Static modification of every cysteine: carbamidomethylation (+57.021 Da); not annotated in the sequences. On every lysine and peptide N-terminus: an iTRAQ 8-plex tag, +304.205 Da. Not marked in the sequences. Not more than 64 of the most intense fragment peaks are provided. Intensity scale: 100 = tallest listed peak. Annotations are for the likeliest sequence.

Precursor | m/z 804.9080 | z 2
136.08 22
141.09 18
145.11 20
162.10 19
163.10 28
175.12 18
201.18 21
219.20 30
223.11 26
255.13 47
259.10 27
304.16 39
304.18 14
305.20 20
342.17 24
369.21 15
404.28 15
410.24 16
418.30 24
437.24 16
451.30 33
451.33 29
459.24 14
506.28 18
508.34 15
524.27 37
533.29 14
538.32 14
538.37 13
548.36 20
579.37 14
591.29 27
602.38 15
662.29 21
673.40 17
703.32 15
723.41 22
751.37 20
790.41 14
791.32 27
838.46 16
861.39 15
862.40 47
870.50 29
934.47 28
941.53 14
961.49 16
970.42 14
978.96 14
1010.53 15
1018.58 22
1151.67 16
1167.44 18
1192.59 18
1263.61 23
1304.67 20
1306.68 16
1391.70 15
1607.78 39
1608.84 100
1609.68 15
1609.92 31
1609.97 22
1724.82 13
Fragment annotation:
ion	m/z
y1	175.12
y2	304.16
y5	591.29
y8	862.40
b1	418.30
b7	1018.58
parent	1608.84
Putative peptide: LTLDGVDVMGER, 0.90
Modifications: only the fixed ones
Intensity explained: 19%
Bond coverage: 5 of 11
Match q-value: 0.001
Measured neutral mass: 1607.801 Da
Stretches of unproven order: T2-D4, G5-D7, V8-G10

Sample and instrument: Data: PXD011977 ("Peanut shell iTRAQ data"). The sample is from Arachis hypogaea. The sample: run type: fraction series; material: shell; extract: high-pH reversed-phase peptide fraction; itraq channels: mixed treatment conditions. The digesting enzyme was trypsin. MS/MS acquired on TripleTOF 5600.